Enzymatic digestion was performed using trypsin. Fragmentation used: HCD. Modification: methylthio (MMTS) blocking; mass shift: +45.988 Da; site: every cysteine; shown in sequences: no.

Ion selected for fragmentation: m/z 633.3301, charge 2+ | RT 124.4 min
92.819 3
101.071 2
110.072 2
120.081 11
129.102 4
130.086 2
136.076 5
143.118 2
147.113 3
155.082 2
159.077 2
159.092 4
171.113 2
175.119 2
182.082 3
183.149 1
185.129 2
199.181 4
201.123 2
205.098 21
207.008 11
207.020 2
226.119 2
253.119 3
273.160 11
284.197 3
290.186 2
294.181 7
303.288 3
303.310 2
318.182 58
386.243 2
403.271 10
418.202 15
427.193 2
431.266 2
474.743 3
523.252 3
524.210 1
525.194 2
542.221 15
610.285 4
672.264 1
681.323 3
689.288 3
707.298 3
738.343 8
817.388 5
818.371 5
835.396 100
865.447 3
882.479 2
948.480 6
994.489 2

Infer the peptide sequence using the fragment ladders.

Converting the precursor at m/z 633.3301 (2+) to neutral mass gives 1264.646 Da.

y ladder (C-terminus first), start = water + proton (19.018):
y1 147.113: +128.095 = K
y2 294.181: +147.068 = F
y4 523.252: +229.071 = a gap consistent with D + N
y5 610.285: +87.033 = S
y6 681.323: +71.038 = A
y7 738.343: +57.020 = G
y8 835.396: +97.053 = P
y9 948.480: +113.084 = L/I
What remains between the final y ion and the whole peptide (MH+)? 317.17 = an unresolved gap

b ions, from the N-terminus, starting at a proton (1.007):
b2 205.098: +204.091 = a gap consistent with F + G
b3 318.182: +113.084 = L/I
b4 431.266: +113.084 = L/I

These steps get as far as (204.091 Da)LLPGAS(229.071 Da)FK, leaving the gaps open. Leu and Ile weigh the same, so both are written L.

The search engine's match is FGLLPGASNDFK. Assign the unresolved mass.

FG weighs 204.090, for the gap of 204.091.
ND weighs 229.070, for the gap of 229.071.
Whole peptide: calculated 1264.645 Da, measured 1264.646.

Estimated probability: 99%
Explained peaks:
120.08: imm F
129.10: y1-H2O
130.09: y1-NH3
143.12: internal-GL-CO
147.11: y1
155.08: internal-PG
159.08: internal-AS
171.11: internal-GL
205.10: b2
226.12: internal-PGA
284.20: internal-GLL
290.19: a3
294.18: y2
318.18: b3
403.27: a4
418.20: y8++
427.19: internal-PGASN
431.27: b4
474.74: y9++
523.25: y4
542.22: internal-PGASND
610.29: y5
681.32: y6
738.34: y7
817.39: y8-H2O
818.37: y8-NH3
835.40: y8
948.48: y9